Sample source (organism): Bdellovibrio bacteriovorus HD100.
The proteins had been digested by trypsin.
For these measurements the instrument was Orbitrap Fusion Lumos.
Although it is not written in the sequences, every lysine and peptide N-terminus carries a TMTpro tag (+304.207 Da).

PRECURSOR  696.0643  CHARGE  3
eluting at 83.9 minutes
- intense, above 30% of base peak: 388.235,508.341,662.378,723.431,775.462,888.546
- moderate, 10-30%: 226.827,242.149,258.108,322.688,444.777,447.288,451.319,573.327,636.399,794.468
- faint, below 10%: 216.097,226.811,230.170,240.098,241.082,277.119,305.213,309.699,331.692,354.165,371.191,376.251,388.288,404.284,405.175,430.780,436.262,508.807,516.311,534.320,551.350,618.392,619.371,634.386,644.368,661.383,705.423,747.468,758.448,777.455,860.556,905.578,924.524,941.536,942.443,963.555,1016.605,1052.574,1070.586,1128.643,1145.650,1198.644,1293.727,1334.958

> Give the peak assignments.
- 451.319: y1 +K
- 508.341: y2 +G
- 636.399: y3 +Q
- 723.431: y4 +S
- 794.468: y5 +A
- 941.536: y6 +F
- 1070.586: y7 +E
- 1198.644: y8 +Q
- 376.251: b1 +A
- 447.288: b2 +A
- 534.320: b3 +S
- 662.378: b4 +Q
- 775.462: b5 +I
- 888.546: b6 +L
- 1016.605: b7 +Q
- 1145.650: b8 +E
- 618.392: y3-H2O
- 619.371: y3-NH3
- 705.423: y4-H2O
- 1052.574: y7-H2O
- 516.311: b3-H2O
- 644.368: b4-H2O
- 634.386: a4
- 747.468: a5
- 860.556: a6
- 216.097: SQ internal
- 240.098: QE-H2O internal
- 242.149: QI internal
- 258.108: QE internal
- 277.119: EF internal
- 371.191: LQE internal
- 405.175: QEF internal
- 305.213: whole tag

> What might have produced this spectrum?
#1 AASQILQEFASQGK [99%]

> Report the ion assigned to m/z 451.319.
m/z: 451.319 | Ion: y1 | Description: the last residue (K), charge 1+

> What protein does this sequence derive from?
Formyl transferase N-terminal domain-containing protein (Bd3150, Q6MIK5), residues 200 to 213.

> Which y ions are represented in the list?
y1, y2, y3, y4, y5, y6, y7 and y8.